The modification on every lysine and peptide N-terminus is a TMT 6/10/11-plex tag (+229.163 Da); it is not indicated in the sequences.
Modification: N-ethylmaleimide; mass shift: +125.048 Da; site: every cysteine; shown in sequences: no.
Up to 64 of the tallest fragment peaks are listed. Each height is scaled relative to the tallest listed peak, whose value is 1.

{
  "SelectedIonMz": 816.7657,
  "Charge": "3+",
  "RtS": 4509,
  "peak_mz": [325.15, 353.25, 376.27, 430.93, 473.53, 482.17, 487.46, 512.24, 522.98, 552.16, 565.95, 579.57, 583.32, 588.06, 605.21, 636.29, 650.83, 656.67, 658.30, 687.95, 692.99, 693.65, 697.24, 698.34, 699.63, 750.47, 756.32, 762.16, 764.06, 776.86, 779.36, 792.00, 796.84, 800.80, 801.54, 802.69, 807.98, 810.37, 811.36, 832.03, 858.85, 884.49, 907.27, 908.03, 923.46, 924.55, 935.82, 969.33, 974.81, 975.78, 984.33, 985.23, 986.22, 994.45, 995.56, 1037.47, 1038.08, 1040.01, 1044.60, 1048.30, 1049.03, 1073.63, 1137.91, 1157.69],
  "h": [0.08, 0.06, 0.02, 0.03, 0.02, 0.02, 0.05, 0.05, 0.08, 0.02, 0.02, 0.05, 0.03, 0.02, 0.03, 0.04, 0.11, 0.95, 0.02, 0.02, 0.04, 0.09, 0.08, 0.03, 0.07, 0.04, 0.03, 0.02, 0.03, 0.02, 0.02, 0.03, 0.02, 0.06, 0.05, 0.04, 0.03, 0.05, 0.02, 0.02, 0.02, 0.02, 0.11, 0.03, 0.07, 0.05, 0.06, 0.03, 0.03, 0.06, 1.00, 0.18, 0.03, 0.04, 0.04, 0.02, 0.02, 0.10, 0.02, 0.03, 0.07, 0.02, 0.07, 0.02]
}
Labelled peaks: y4 512.24 | y5 +A 583.32 | y6 +N 697.24 | y7 +L 810.37 | y8 +L 923.46 | y9 +A 994.45 | b18++ 1037.47 | y14-H2O+++ or y14-NH3+++ 522.98 | y6 M+1 698.34 | y7 M+1 811.36 | y8 M+1 924.55
Possible peptides:
1) Q(-17.03)AGIEPGPDTYLALLNAHAER: 35%
2) something else: 65%
Observed mass: 2447.275 Da

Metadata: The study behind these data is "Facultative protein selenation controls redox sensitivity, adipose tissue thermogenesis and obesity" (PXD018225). The sample comes from Mus musculus. Cleaved with trypsin. The instrument was LTQ Orbitrap Velos, and the fragmentation method was CID. Fragment m/z values are accurate only to about 0.5.